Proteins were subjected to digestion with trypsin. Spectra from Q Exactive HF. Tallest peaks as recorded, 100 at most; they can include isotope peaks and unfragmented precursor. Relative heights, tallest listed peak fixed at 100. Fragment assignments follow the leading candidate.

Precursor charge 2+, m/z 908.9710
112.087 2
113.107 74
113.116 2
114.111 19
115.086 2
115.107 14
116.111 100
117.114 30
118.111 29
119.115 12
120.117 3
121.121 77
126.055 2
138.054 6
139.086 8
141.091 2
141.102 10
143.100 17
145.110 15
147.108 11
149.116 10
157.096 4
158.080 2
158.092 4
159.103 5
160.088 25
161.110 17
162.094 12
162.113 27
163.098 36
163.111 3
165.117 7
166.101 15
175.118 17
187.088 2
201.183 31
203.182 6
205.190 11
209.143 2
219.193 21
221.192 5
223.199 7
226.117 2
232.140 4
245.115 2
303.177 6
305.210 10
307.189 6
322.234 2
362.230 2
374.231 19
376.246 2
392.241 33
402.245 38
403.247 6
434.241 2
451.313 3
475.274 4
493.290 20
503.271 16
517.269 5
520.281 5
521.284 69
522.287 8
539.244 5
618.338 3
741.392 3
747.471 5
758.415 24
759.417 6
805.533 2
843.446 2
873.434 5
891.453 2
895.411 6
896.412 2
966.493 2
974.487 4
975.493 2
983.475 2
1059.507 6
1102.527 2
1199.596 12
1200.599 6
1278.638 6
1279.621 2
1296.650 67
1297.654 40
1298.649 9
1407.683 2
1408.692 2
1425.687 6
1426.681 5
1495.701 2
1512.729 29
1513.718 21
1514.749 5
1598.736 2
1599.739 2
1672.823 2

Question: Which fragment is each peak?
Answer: imm. R-NH3 112.09, tag reporter 113.11, tag reporter 113.12, tag reporter 114.11, tag reporter 115.11, tag reporter 116.11, tag reporter 117.11, tag reporter 118.11, tag reporter 119.12, tag reporter 120.12, tag reporter 121.12, y1-NH3 158.09, y1 175.12, int. PQ 226.12, y2 232.14, y3 303.18, whole tag 305.21, b1 392.24, y4 402.25, y4 iso1 403.25, a2 493.29, b2-H2O 503.27, y5 517.27, b2 521.28, b2 iso1 522.29, int. PPQTD 539.24, b3 618.34, y7-NH3 741.39, y7 758.42, y7 iso1 759.42, b5 843.45, y8 873.43, y9 974.49, y9 iso1 975.49, b7 1059.51, y10 1102.53, y11 1199.60, y11 iso1 1200.60, y12-H2O 1278.64, y12-NH3 1279.62, y12 1296.65, y12 iso1 1297.65, y12 iso2 1298.65, y13-H2O 1407.68, y13-H2O iso1 1408.69, y13 1425.69, y13 iso1 1426.68, b11 1514.75

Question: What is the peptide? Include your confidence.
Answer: [iTRAQ8plex]-SEPPQTDQLDVAGR
Confidence in the match: 99%
Alternatives: none

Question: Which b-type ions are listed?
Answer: b1, b2, b3, b5, b7 and b11.

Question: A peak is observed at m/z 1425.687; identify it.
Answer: At m/z 1425.687 the ion is y13, which denotes the last 13 residues (EPPQTDQLDVAGR), charge 1+.

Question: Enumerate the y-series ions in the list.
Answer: y1, y2, y3, y4, y5, y7, y8, y9, y10, y11, y12 and y13.